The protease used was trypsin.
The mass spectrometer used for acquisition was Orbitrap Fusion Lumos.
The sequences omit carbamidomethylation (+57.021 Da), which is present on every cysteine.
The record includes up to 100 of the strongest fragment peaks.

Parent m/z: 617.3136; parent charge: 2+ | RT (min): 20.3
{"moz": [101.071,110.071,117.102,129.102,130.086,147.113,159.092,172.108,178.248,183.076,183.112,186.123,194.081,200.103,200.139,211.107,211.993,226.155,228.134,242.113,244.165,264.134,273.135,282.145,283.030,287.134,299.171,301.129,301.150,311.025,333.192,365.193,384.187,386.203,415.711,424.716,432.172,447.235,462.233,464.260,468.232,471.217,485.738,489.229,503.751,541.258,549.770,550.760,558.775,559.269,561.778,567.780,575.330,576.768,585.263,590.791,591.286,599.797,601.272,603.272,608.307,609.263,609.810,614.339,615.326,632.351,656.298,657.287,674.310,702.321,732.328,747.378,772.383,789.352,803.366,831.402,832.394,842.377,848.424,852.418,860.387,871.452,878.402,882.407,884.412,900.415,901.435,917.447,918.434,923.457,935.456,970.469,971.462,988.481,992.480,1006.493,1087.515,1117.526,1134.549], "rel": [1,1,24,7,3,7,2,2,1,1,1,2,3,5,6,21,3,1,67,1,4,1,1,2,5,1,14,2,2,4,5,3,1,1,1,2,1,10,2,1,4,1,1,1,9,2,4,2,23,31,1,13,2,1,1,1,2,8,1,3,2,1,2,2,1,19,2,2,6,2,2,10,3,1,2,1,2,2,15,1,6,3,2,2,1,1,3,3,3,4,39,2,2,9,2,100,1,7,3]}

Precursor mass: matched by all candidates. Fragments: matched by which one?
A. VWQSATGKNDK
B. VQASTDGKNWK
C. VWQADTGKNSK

Candidate B, VQASTDGKNWK.

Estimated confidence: almost certain, 99%
Peak assignments: 101.071 immonium Q, 129.102 y1-18, 130.086 y1-17, 147.113 y1, 159.092 immonium W, 172.108 internal-QA-28, 186.123 internal-GK, 200.103 internal-QA, 200.139 a2, 211.107 b2-17, 228.134 b2, 273.135 internal-NW-28, 282.145 b3-17, 287.134 internal-QAS, 299.171 b3, 301.129 internal-NW, 301.150 internal-DGK, 333.192 y2, 386.203 b4, 415.711 y7-18(2+), 424.716 y7(2+), 447.235 y3, 468.232 y8(2+), 503.751 y9(2+), 558.775 y10-18(2+), 559.269 y10-17(2+), 567.780 y10(2+), 575.330 y4, 608.307 parent-18(2+), 615.326 y5-17, 632.351 y5, 747.378 y6, 831.402 y7-17, 848.424 y7, 884.412 b9-17, 901.435 b9, 917.447 y8-18, 918.434 y8-17, 935.456 y8, 988.481 y9-18, 1006.493 y9, 1087.515 b10, 1117.526 y10-17, 1134.549 y10